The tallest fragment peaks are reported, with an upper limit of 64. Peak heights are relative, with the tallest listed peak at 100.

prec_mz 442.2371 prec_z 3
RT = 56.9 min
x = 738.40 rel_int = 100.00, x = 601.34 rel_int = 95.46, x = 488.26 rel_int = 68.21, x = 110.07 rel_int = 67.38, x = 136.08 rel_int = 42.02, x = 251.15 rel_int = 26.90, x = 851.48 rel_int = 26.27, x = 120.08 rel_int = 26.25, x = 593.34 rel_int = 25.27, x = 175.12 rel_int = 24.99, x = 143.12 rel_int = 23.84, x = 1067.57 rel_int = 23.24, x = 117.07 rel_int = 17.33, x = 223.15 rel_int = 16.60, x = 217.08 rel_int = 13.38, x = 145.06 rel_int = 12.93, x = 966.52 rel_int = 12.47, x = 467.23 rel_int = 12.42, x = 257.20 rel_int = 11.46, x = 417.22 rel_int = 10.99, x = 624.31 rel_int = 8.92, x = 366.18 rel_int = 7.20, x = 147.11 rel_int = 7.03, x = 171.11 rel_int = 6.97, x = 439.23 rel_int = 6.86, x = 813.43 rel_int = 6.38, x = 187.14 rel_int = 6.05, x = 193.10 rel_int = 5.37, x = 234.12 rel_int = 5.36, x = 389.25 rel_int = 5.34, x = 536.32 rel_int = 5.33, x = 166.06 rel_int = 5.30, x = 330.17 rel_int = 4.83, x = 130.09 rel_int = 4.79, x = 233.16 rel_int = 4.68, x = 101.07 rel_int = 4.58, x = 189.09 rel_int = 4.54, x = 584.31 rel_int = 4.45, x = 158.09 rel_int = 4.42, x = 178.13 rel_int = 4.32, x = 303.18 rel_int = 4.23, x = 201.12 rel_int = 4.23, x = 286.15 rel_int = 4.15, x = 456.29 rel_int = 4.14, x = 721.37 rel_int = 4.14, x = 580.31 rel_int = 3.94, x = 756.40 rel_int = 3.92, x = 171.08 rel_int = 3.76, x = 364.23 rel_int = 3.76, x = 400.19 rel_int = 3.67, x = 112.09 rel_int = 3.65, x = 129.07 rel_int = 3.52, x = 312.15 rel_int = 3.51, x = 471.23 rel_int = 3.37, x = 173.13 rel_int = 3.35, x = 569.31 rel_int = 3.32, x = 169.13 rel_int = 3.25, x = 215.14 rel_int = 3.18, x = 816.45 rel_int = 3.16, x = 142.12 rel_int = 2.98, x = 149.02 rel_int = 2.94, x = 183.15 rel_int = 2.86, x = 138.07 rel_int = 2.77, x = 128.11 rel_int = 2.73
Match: SGITDLHLANQR
Conf.: 0.99
Elemental formula: C55H93N19O19
Mass error: -0.0 ppm
Intensity explained: 71%
Backbone bonds with an ion: 9 of 11
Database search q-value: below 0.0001
Protein: Putative tropomodulin (G4VJX4)
Protein's organism: Schistosoma mansoni
Residues the ladder does not order: S1-G2, I3-T4
Ions assigned: y6 at 738.40; y5 at 601.34; y4 at 488.26; imm H at 110.07; int LH at 251.15; y7 at 851.48; y1 at 175.12; int GI-CO at 143.12; a2 at 117.07; int LH-CO at 223.15; int TD at 217.08; b2 at 145.06; y8 at 966.52; int TDLH at 467.23; y3 at 417.22; int DLH at 366.18; int GI at 171.11; int IT-CO at 187.14; int ITD at 330.17; imm Q at 101.07; int TD-CO at 189.09; y5-NH3 at 584.31; y1-NH3 at 158.09; y2 at 303.18; y2-NH3 at 286.15; y6-NH3 at 721.37; int LHL at 364.23; y3-NH3 at 400.19; imm R-NH3 at 112.09; int ITD-H2O at 312.15; y4-NH3 at 471.23; int IT at 215.14

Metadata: Taxon: Schistosoma mansoni. Conditions of this sample: material: male posterior third (back end); time: adult, 45 days after mouse infection; sex: male. Enzymatic digestion was performed using trypsin.